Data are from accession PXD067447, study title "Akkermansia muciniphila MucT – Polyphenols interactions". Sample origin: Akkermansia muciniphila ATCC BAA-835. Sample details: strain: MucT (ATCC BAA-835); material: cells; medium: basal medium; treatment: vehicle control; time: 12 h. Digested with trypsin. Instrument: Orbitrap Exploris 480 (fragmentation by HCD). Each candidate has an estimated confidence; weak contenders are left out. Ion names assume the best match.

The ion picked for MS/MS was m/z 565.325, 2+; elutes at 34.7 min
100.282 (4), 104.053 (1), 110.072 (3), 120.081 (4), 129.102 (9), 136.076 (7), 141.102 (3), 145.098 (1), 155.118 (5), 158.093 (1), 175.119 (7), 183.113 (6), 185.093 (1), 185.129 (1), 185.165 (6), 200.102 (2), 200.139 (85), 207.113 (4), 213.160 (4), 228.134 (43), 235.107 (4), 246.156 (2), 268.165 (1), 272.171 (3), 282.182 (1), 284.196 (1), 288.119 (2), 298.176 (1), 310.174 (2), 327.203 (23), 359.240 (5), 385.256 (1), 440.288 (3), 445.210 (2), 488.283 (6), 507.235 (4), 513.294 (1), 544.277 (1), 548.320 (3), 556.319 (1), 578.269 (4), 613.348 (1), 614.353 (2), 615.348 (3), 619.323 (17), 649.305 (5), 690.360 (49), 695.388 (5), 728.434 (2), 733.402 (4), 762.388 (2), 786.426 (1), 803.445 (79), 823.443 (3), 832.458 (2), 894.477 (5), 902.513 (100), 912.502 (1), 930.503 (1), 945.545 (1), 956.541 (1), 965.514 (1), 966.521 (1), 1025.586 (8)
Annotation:
104.053: immonium M
158.093: y1-NH3
175.119: y1
185.129: LA internal
185.165: IV-CO internal
200.139: a2
213.160: IV internal
228.134: b2
246.156: y2
284.196: VLA internal
310.174: b3-NH3
327.203: b3
359.240: y3
440.288: b4
445.210: LAME internal
488.283: y4
556.319: parent-H2O++
619.323: y5
690.360: y6
803.445: y7
902.513: y8
Sequences that fit:
1. NIVLAMELAR, 0.99
Modified residues: none | Molecular formula: C49H88N14O14S | Calculated monoisotopic mass: 1128.6325 Da | Bonds covered: 8 of 9 | Species: Akkermansia muciniphila | Residues whose order the peaks leave open: N1-I2